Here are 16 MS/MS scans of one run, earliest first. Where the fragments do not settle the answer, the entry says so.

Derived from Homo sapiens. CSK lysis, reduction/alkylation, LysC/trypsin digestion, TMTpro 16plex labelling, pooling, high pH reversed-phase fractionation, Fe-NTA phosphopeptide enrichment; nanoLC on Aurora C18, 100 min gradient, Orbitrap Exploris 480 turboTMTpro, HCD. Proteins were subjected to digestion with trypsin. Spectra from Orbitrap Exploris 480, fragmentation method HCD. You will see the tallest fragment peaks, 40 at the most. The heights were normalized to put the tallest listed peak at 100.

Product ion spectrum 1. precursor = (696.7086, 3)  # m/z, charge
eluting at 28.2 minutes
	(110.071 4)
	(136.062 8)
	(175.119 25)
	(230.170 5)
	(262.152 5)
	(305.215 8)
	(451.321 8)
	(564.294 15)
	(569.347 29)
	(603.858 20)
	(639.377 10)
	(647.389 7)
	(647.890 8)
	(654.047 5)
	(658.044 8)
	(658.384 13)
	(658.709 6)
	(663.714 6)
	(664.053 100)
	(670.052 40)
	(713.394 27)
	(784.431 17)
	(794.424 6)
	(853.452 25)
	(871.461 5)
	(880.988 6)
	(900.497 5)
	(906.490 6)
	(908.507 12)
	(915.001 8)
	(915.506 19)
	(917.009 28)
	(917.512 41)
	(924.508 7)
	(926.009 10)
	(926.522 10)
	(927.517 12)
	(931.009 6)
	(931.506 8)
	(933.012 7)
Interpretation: (+304.21)-K(+304.21)REDS(+79.97)APPSSVAR [fairly confident, 90%]
Matched intensity: 46%
Cleavages seen: 4 of 12
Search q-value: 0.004
Protein: GTP-binding protein 4 (GTPBP4, Q9BZE4)
Neutral mass: 2087.104 Da
Fragment matches: 664.053 precursor-H3PO4+++, 569.347 b4++, 713.394 y7, 853.452 y9-H3PO4, 175.119 y1, 603.858 b5-H3PO4++, 784.431 y8, 908.507 b12-H3PO4++, 639.377 b6-H3PO4++, 305.215 cleaved tag

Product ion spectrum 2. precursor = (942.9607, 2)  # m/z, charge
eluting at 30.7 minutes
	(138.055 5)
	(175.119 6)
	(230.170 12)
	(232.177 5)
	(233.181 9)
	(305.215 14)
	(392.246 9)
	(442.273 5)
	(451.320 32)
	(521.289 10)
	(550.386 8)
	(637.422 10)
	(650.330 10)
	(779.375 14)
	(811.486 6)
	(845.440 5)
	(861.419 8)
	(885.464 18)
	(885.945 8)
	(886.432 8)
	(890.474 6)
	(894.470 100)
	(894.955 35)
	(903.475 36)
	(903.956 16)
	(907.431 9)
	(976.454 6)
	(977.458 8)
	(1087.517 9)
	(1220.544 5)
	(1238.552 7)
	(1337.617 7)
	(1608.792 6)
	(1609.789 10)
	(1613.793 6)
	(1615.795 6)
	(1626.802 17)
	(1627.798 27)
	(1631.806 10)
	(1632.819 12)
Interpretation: (+304.21)-SEEEQS(+79.97)SSSVK(+304.21) [fairly confident, 95%]
Matched intensity: 25%
Cleavages seen: 9 of 10
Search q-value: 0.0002
Protein: Heterogeneous nuclear ribonucleoproteins C1/C2 (HNRNPC, P07910)
Neutral mass: 1883.907 Da
Fragment matches: 451.320 y1, 305.215 cleaved tag, 779.375 b4, 650.330 b3, 637.422 y3, 521.289 b2, 907.431 b5, 392.246 b1, 550.386 y2, 977.458 b6-H3PO4 M+1, 976.454 b6-H3PO4, 811.486 y5

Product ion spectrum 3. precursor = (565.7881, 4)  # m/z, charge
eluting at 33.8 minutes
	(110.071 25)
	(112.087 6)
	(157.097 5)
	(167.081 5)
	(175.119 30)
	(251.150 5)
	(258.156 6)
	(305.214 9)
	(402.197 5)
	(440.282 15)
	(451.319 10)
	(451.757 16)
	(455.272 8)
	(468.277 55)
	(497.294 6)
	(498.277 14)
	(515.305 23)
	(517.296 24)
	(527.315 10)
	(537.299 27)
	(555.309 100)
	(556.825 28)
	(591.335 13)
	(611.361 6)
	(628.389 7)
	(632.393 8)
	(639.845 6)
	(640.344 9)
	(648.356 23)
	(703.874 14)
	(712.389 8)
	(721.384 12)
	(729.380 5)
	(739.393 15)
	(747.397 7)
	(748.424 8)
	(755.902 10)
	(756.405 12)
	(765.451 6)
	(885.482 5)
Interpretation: (+304.21)-YSPSQNS(+79.97)PIHHIPSRR [confident, 99%]
Matched intensity: 82%
Cleavages seen: 9 of 15
Protein: Bcl-2-associated transcription factor 1 (BCLAF1, Q9NYF8)
Neutral mass: 2259.123 Da
Fragment matches: 555.309 b2, 468.277 b1, 175.119 y1, 556.825 y9++, 537.299 b2-H2O, 110.071 immonium H, 648.356 y11-H3PO4++, 515.305 y4, 451.757 y7++, 739.393 b4, 440.282 a1, 498.277 y4-NH3, 591.335 y10-H3PO4++, 756.405 y13-H3PO4++ M+1, 721.384 b4-H2O, 755.902 y13-H3PO4++, 527.315 a2, 305.214 cleaved tag, 748.424 y6-NH3, 712.389 y12-H3PO4++, 628.389 y5, 611.361 y5-NH3, 497.294 y4-H2O, 112.087 immonium R-NH3, 765.451 y6, 258.156 y4++, 251.150 internal IH, 885.482 y7-NH3

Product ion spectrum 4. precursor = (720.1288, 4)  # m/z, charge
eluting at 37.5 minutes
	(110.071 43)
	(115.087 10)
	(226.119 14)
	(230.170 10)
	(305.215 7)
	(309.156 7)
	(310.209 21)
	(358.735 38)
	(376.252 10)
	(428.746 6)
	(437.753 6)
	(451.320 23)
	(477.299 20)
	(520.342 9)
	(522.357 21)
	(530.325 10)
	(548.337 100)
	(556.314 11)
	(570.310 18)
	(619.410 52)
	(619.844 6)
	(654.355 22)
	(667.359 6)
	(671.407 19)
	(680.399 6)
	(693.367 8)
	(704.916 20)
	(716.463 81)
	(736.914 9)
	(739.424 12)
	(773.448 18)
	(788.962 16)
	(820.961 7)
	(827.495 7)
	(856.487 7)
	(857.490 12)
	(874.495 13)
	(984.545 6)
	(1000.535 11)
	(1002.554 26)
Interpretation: (+304.21)-ATAPQTQHVS(+79.97)PM(+15.99)RQVEPPAK(+304.21) [confident, 99%]
Matched intensity: 81%
Cleavages seen: 13 of 19
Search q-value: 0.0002
Protein: Elongation factor 1-delta (EEF1D, P29692)
Neutral mass: 2876.486 Da
Fragment matches: 548.337 b3, 716.463 y4, 619.410 y3, 110.071 immonium H, 358.735 y4++, 1002.554 b7, 451.320 y1, 654.355 b10-H3PO4++, 522.357 y2, 310.209 y3++, 477.299 b2, 704.916 y10-CH4SO++, 570.310 b8++, 773.448 b5, 226.119 internal PQ, 874.495 b6, 376.252 b1, 530.325 b3-H2O, 520.342 a3, 736.914 y10++, 827.495 y5-H2O, 305.215 cleaved tag, 820.961 y12-H3PO4++, 856.487 b6-H2O, 984.545 b7-H2O, 619.844 b9++

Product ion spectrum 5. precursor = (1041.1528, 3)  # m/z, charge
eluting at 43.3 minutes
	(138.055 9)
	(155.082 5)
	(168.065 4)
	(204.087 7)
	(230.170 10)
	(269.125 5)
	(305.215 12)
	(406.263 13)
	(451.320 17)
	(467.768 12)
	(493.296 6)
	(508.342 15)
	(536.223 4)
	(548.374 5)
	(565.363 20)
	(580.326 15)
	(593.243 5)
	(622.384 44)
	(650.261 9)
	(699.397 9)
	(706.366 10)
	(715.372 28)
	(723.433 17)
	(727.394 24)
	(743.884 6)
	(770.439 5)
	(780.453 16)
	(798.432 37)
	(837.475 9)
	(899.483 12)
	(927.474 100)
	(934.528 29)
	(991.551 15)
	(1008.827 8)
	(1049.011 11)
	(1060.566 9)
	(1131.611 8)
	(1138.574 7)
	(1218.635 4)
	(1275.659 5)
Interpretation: (+304.21)-TSSFAEPGGGGGGGGGGPGGSAS(+79.97)GPGGTGGGK(+304.21) [fairly confident, 95%]
Matched intensity: 88%
Cleavages seen: 16 of 31
Protein: Glycogen synthase kinase-3 alpha (GSK3A, P49840)
Neutral mass: 3120.437 Da
Fragment matches: 927.474 b6, 622.384 y4, 798.432 b5, 934.528 y8, 715.372 y15-H3PO4++, 727.394 b4, 565.363 y3, 723.433 y5, 451.320 y1, 780.453 y6, 991.551 y9, 580.326 b3, 508.342 y2, 406.263 b1, 899.483 a6, 467.768 y8++, 305.215 cleaved tag, 1049.011 y26-H3PO4++, 837.475 y7, 699.397 a4, 1060.566 y10-H3PO4, 1131.611 y11-H3PO4, 1138.574 b9, 493.296 b2, 743.884 y16-H3PO4++, 269.125 internal PGGG, 770.439 a5, 1275.659 y13-H3PO4, 155.082 internal PG, 1218.635 y12-H3PO4

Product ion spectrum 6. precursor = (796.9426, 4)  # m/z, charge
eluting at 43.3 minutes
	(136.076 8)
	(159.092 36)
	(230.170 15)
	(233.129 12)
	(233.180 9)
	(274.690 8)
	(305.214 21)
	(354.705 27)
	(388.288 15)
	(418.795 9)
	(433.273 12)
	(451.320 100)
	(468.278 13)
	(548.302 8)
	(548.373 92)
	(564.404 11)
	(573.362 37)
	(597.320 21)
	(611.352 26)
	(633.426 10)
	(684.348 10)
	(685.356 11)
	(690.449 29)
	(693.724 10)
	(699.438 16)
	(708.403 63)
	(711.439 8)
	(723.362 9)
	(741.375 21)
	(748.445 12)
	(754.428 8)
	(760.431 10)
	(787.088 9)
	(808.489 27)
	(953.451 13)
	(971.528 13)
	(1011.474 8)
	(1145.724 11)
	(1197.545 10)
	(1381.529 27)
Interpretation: (+304.21)-VK(+304.21)PET(+79.97)PPRQSHSGSISPYPK(+304.21) [fairly confident, 90%]
Matched intensity: 41%
Cleavages seen: 6 of 19
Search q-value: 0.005
Protein: Serine/arginine repetitive matrix protein 2 (SRRM2, Q9UQ35)
Neutral mass: 3183.741 Da
Fragment matches: 451.320 y1, 548.373 y2, 573.362 b5-H3PO4++, 808.489 y4, 305.214 cleaved tag, 971.528 y15++, 1145.724 b5-H3PO4, 418.795 b2++, 711.439 y3, 136.076 immonium Y, 274.690 y2++

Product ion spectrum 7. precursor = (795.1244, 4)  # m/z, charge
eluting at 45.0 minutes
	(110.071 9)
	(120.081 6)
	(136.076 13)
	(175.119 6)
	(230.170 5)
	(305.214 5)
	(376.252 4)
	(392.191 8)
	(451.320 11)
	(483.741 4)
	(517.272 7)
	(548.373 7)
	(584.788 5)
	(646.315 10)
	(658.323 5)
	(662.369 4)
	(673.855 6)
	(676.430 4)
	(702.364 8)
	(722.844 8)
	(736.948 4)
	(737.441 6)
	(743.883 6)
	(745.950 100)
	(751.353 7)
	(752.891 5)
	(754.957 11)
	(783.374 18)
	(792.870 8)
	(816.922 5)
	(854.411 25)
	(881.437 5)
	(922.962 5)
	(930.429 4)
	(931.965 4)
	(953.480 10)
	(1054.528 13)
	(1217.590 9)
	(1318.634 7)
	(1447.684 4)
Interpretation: (+304.21)-RAPSTS(+79.97)PSFEGTQETYTVAHEENVR [leaning, 65%]; alternatively (+304.21)-RAPS(+79.97)TSPSFEGTQETYTVAHEENVR [doubtful, 15%]; alternatively (+304.21)-RAPST(+79.97)SPSFEGTQETYTVAHEENVR [doubtful, 10%]; alternatively (+304.21)-RAPSTSPS(+79.97)FEGTQETYTVAHEENVR [doubtful, 10%]
The site of the modification is ambiguous.
Protein: MAPK regulated corepressor interacting protein 2 (MCRIP2, Q9BUT9)
Neutral mass: 3176.468 Da
Fragment matches, assuming the first: 854.411 y7, 783.374 y6, 1054.528 y9, 136.076 immonium Y, 646.315 y5, 953.480 y8, 1217.590 y10, 110.071 immonium H, 722.844 b10++, 792.870 b12-H2O++, 702.364 b11-H3PO4++, 392.191 y6++, 1318.634 y11, 751.353 b11++, 517.272 y4, 673.855 b10-H3PO4++, 120.081 immonium F, 175.119 y1, 752.891 b12-H3PO4++, 305.214 cleaved tag, 658.323 b9++, 816.922 b13-H3PO4++, 584.788 b8++, 881.437 b14-H3PO4++, 930.429 b14++, 1447.684 y12, 483.741 b6-H2O++, 931.965 b15-H3PO4++

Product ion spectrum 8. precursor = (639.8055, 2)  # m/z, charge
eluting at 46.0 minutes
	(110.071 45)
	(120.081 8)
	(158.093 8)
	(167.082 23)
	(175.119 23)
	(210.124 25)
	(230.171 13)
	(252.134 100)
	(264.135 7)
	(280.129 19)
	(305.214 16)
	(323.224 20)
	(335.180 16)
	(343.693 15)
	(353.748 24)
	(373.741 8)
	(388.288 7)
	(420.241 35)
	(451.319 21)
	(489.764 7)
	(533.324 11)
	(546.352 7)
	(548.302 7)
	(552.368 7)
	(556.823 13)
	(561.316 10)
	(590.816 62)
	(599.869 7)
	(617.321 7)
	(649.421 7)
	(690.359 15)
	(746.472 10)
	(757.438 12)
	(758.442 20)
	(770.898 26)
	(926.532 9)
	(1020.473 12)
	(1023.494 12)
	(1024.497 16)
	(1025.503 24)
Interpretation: (+304.21)-ADEGIS(+79.97)FR [fairly confident, 90%]
Matched intensity: 19%
Cleavages seen: 1 of 7
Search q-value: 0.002
Protein: Peroxiredoxin-1 (PRDX1, Q06830)
Neutral mass: 1277.596 Da
Fragment matches: 590.816 precursor-H3PO4++, 175.119 y1, 305.214 cleaved tag, 690.359 y6-H3PO4, 561.316 y5-H3PO4, 120.081 immonium F, 158.093 y1-NH3

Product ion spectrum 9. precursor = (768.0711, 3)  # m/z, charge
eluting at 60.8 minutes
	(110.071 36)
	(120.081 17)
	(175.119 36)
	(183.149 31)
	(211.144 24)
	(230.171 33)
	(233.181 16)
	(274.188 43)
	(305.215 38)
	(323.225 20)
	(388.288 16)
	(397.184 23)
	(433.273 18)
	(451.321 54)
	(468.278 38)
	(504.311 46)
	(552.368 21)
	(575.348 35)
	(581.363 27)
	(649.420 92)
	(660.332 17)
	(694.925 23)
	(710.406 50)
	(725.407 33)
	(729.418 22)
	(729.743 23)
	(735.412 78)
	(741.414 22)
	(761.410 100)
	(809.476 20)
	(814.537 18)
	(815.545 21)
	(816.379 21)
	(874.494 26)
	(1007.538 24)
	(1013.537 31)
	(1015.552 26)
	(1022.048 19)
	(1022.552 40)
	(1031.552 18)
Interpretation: (+304.21)-YIEVFK(+304.21)SS(+79.97)QEEVR [leaning, 65%]; alternatively (+304.21)-YIEVFK(+304.21)S(+79.97)SQEEVR [doubtful, 30%]
The site of the modification is ambiguous.
Protein: Heterogeneous nuclear ribonucleoprotein F (HNRNPF, P52597)
Neutral mass: 2301.191 Da
Fragment matches, assuming the first: 735.412 precursor-H3PO4+++, 710.406 b3, 274.188 y2, 468.278 b1, 305.215 cleaved tag, 175.119 y1, 581.363 b2, 1015.552 b12-H3PO4++, 694.925 b6++, 816.379 y7-H3PO4, 809.476 b4, 120.081 immonium F, 660.332 y5

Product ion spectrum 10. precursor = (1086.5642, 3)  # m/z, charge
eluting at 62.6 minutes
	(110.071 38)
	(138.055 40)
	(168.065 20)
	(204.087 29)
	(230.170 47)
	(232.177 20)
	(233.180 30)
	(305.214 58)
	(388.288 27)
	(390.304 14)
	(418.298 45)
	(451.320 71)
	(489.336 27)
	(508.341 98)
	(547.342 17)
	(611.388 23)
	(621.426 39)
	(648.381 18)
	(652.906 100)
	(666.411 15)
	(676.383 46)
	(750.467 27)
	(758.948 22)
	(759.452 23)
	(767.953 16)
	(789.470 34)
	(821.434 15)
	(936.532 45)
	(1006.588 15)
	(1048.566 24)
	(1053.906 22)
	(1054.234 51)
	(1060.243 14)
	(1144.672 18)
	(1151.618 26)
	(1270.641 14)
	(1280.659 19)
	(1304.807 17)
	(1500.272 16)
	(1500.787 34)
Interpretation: (+304.21)-IEEIK(+304.21)T(+79.97)PDSFEESQGEEIGK(+304.21) [confident, 98%]
Matched intensity: 63%
Cleavages seen: 12 of 19
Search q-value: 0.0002
Protein: F-actin-uncapping protein LRRC16A (CARMIL1, Q5VZK9)
Neutral mass: 3256.671 Da
Fragment matches: 652.906 b6-H3PO4++, 508.341 y2, 451.320 y1, 305.214 cleaved tag, 1054.234 precursor-H3PO4+++ M+1, 676.383 b3, 936.532 y6, 418.298 b1, 621.426 y3, 789.470 b4, 750.467 y4, 1151.618 y8, 759.452 b8-H3PO4++ M+1, 611.388 b5++, 758.948 b8-H3PO4++, 1053.906 precursor-H3PO4+++, 1280.659 y9, 547.342 b2, 1304.807 b6-H3PO4, 390.304 a1

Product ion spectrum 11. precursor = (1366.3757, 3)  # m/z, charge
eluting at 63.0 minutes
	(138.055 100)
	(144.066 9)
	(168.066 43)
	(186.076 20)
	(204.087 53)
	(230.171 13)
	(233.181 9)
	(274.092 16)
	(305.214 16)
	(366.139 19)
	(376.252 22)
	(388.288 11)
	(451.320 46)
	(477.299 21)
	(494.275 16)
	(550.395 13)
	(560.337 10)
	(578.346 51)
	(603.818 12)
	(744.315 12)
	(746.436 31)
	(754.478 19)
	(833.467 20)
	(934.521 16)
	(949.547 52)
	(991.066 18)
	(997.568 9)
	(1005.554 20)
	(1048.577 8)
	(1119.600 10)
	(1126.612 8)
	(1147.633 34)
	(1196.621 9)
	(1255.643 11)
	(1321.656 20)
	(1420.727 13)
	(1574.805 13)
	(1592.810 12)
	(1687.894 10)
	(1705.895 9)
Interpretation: (+304.21)-ATTPASTANSDVATIPTDT(+79.97)PLK(+304.21)EENEGFVK(+304.21) [confident, 99%]
Matched intensity: 61%
Cleavages seen: 19 of 29
Protein: C-Jun-amino-terminal kinase-interacting protein 4 (SPAG9, O60271)
Neutral mass: 4096.105 Da
Fragment matches: 949.547 y11++, 578.346 b3, 451.320 y1, 1147.633 y15-H3PO4++, 746.436 b5, 376.252 b1, 477.299 b2, 1005.554 b8, 1321.656 b11, 833.467 b6, 754.478 y4, 991.066 y12-H3PO4++, 934.521 b7, 305.214 cleaved tag, 1574.805 b14-H2O, 1420.727 b12, 550.395 y2, 1592.810 b14, 1255.643 y8, 1119.600 b9, 560.337 b3-H2O, 1687.894 b15-H2O, 997.568 y6, 1196.621 y15++, 1705.895 b15, 1126.612 y7, 1048.577 y13-H3PO4++

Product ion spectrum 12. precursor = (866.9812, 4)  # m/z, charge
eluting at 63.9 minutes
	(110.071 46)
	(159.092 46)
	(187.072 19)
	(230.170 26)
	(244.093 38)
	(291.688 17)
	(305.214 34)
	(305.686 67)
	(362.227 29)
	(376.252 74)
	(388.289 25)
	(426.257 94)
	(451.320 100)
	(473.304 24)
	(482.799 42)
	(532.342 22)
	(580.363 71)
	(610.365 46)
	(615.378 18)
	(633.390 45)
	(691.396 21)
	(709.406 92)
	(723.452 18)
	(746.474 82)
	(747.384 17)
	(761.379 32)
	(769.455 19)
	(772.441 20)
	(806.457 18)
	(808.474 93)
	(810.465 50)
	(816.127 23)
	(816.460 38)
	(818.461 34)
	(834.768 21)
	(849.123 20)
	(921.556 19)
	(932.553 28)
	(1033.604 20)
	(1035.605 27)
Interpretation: (+304.21)-APHLQLIEGK(+304.21)S(+79.97)SHETLNIVEEK(+304.21) [tentative, 40%]; alternatively (+304.21)-APHLQLIEGK(+304.21)SS(+79.97)HETLNIVEEK(+304.21) [tentative, 40%]; alternatively (+304.21)-APHLQLIEGK(+304.21)SSHET(+79.97)LNIVEEK(+304.21) [doubtful, 15%]
The site of the modification is ambiguous.
Protein: Isoform 4 of Band 4.1-like protein 2 (EPB41L2, O43491-4)
Neutral mass: 3463.896 Da
Fragment matches, assuming the first: 451.320 y1, 426.257 b5++, 808.474 y4, 709.406 y3, 376.252 b1, 580.363 y2, 305.686 b3++, 110.071 immonium H, 610.365 b3, 482.799 b6++, 305.214 cleaved tag, 362.227 b4++, 1035.605 y6, 473.304 b2, 691.396 y3-H2O, 187.072 internal EG, 921.556 y5, 723.452 b4

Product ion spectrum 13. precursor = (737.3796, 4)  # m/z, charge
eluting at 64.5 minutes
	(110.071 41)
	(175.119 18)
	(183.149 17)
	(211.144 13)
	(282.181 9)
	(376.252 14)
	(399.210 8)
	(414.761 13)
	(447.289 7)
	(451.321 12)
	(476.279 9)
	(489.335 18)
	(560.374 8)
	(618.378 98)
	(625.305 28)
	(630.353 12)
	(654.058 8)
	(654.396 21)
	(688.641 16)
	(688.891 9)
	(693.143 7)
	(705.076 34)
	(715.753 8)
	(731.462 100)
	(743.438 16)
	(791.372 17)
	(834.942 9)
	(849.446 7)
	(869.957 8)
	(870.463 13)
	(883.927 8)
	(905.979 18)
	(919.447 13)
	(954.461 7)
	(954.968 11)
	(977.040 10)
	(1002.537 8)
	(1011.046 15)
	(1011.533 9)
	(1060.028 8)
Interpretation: (+304.21)-ALELPLAASSIPRPRT(+79.97)PS(+79.97)PESHR [tentative, 50%]; alternatively (+304.21)-ALELPLAAS(+79.97)SIPRPRTPS(+79.97)PESHR [doubtful, 20%]; alternatively (+304.21)-ALELPLAASS(+79.97)IPRPRTPS(+79.97)PESHR [doubtful, 15%]
The site of the modification is ambiguous.
Protein: Microtubule-associated protein 1S (MAP1S, Q66K74)
Neutral mass: 2945.489 Da
Fragment matches, assuming the first: 731.462 b4, 618.378 b3, 110.071 immonium H, 625.305 y5, 489.335 b2, 175.119 y1, 791.372 y7-H3PO4, 183.149 internal LP-CO, 376.252 b1, 211.144 internal LP, 954.968 y17-H3PO4++ M+1, 282.181 internal PLA, 399.210 y3, 954.461 y17-H3PO4++

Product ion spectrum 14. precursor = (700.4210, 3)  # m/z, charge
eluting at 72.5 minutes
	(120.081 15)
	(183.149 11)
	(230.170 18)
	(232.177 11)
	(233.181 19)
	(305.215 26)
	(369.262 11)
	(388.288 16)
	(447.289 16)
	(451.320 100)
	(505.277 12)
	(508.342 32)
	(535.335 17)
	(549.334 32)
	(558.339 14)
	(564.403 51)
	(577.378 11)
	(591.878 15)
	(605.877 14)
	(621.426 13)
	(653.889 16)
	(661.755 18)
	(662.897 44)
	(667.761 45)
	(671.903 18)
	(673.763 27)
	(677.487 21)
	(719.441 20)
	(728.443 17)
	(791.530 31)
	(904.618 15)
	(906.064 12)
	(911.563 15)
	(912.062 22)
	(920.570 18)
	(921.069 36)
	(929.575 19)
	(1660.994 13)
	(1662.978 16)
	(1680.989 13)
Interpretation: (+304.21)-K(+304.21)SS(+79.97)GFLNLIK(+304.21) [leaning, 75%]; alternatively (+304.21)-K(+304.21)S(+79.97)SGFLNLIK(+304.21) [doubtful, 20%]
The site of the modification is ambiguous.
Protein: F-actin-uncapping protein LRRC16A (CARMIL1, Q5VZK9)
Neutral mass: 2098.241 Da
Fragment matches, assuming the first: 451.320 y1, 564.403 y2, 667.761 precursor-H3PO4+++, 662.897 b7-H3PO4++, 549.334 b5-H3PO4++, 791.530 y4, 305.215 cleaved tag, 677.487 y3, 719.441 b8-H3PO4++, 447.289 b3-H3PO4++, 904.618 y5, 120.081 immonium F, 605.877 b6-H3PO4++, 369.262 b1++

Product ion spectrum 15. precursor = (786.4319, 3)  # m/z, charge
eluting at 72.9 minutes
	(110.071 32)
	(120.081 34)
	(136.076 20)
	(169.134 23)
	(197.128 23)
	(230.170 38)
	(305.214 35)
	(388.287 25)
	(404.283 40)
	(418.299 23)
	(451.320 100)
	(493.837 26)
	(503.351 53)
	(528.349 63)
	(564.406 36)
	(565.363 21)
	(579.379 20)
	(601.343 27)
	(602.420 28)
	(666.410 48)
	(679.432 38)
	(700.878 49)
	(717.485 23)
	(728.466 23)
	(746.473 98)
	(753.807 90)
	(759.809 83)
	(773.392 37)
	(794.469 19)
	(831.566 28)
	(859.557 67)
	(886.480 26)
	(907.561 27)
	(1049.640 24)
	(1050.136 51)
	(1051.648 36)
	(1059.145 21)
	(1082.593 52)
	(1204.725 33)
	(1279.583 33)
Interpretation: (+304.21)-VVVSGLPPSGS(+79.97)WQDLK(+304.21) [tentative, 60%]; alternatively (+304.21)-VVVSGLPPS(+79.97)GSWQDLK(+304.21) [tentative, 40%]
The site of the modification is ambiguous.
Protein: Serine/arginine-rich splicing factor 1 (SRSF1, Q07955)
Neutral mass: 2356.274 Da
Fragment matches, assuming the first: 451.320 y1, 746.473 b5, 859.557 b6, 503.351 b2, 700.878 y10-H3PO4++, 404.283 b1, 679.432 y3, 564.406 y2, 305.214 cleaved tag, 831.566 a6, 602.420 b3, 728.466 b5-H2O

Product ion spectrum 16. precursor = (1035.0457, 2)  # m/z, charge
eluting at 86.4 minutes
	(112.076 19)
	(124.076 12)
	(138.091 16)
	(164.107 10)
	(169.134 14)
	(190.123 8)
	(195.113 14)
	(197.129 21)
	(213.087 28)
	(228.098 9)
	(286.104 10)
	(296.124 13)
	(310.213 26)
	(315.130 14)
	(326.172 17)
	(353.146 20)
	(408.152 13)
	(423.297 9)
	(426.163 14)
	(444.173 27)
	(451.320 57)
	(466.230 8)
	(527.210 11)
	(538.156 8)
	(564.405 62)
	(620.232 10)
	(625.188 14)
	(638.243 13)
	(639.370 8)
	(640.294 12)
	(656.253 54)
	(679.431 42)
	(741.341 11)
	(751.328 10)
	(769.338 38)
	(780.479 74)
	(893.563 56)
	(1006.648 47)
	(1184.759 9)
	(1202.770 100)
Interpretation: (+42.01)-SSSGT(+79.97)PDLPVLLTDLK(+304.21) [tentative, 55%]; alternatively (+42.01)-S(+79.97)SSGTPDLPVLLTDLK(+304.21) [doubtful, 20%]; alternatively (+42.01)-SSS(+79.97)GTPDLPVLLTDLK(+304.21) [doubtful, 10%]; alternatively (+42.01)-SS(+79.97)SGTPDLPVLLTDLK(+304.21) [doubtful, 10%]
The site of the modification is ambiguous.
Protein: Aldehyde dehydrogenase 1A1 (ALDH1A1, P00352)
Neutral mass: 2068.077 Da
Fragment matches, assuming the first: 1202.770 y8, 780.479 y4, 564.405 y2, 451.320 y1, 893.563 y5, 656.253 b7-H3PO4, 1006.648 y6, 679.431 y3, 769.338 b8-H3PO4, 213.087 internal PD, 444.173 b5-H3PO4, 310.213 internal LPV, 197.129 internal PV, 326.172 internal PDL, 169.134 internal PV-CO, 286.104 b3-H2O, 423.297 internal LPVL, 1184.759 y8-H2O, 639.370 internal PVLLTD